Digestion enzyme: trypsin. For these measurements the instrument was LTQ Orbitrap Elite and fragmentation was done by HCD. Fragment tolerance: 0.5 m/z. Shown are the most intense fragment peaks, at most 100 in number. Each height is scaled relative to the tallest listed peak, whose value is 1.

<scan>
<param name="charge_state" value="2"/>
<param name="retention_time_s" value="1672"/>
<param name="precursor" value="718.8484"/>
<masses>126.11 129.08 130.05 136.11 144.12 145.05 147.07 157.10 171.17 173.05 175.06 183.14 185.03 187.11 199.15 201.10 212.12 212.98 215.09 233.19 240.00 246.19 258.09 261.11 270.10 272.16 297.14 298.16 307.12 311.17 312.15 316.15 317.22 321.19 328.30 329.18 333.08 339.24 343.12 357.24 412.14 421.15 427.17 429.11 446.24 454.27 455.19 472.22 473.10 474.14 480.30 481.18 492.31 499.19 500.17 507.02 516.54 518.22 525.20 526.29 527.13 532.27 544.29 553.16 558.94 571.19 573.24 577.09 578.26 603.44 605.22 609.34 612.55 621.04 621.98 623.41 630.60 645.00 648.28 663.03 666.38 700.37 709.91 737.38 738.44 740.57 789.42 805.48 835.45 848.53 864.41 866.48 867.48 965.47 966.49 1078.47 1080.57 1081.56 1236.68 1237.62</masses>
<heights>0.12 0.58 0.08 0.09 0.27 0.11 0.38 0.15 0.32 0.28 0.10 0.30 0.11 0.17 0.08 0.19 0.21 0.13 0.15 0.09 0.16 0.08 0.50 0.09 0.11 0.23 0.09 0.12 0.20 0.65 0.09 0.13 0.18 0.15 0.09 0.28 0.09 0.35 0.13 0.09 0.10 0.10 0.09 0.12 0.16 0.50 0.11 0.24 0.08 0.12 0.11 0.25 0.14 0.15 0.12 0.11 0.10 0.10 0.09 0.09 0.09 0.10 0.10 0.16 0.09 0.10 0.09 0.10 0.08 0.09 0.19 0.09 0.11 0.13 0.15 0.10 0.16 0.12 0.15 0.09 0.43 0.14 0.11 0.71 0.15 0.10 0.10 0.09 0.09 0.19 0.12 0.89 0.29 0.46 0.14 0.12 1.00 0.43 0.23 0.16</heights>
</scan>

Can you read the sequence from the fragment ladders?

With m/z 718.8484 and charge 2+, the precursor has a neutral mass of 1435.682 Da.

Series: y; read from: C-terminus; start: water plus a proton (19.018):
y1 147.07: +128.05 = K/Q
y2 246.19: +99.12 = V
y3 317.22: +71.03 = A
y4 446.24: +129.02 = E
y5 609.34: +163.10 = Y
y6 666.38: +57.04 = G
y7 737.38: +71.00 = A
y8 866.48: +129.10 = E
y9 965.47: +98.99 = V
y10 1080.57: +115.10 = D
y? 1236.68: +156.11 = a mass that would fit R, or G + V
From the final y ion to the whole peptide (MH+): 200.01 = a mass that would fit A + E, or C + P, or L/I + S, or T + V

b-ion series, N-terminus onward, starting at 1.007 (a proton):
b2 201.10: +200.09 = a mass that would fit A + E, or C + P, or L/I + S, or T + V
b3 258.09: +56.99 = G
b4 357.24: +99.15 = V
b5 472.22: +114.98 = D
b6 571.19: +98.97 = V
b7 700.37: +129.18 = E

Together the steps give (200.09 Da)GVDVEAGYEAV(K/Q), with each open stretch written as its mass.

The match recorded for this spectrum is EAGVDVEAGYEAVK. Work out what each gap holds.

200.09: EA, 200.080 by calculation
Its calculated mass is 1435.683 Da, and the precursor gives 1435.682.

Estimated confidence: 0.99
Ions assigned: 129.08: y1-H2O, 136.11: Y immonium, 147.07: y1, 173.05: a2, 183.14: b2-H2O, 201.10: b2, 246.19: y2, 258.09: b3, 317.22: y3, 329.18: a4, 339.24: b4-H2O, 357.24: b4, 446.24: y4, 454.27: b5-H2O, 455.19: b5-H2O M+1, 472.22: b5, 473.10: b5 M+1, 571.19: b6, 609.34: y5, 666.38: y6, 700.37: b7, 709.91: parent-H2O++, 737.38: y7, 738.44: y7 M+1, 866.48: y8, 867.48: y8 M+1, 965.47: y9, 966.49: y9 M+1, 1080.57: y10, 1081.56: y10 M+1, 1236.68: y12, 1237.62: y12 M+1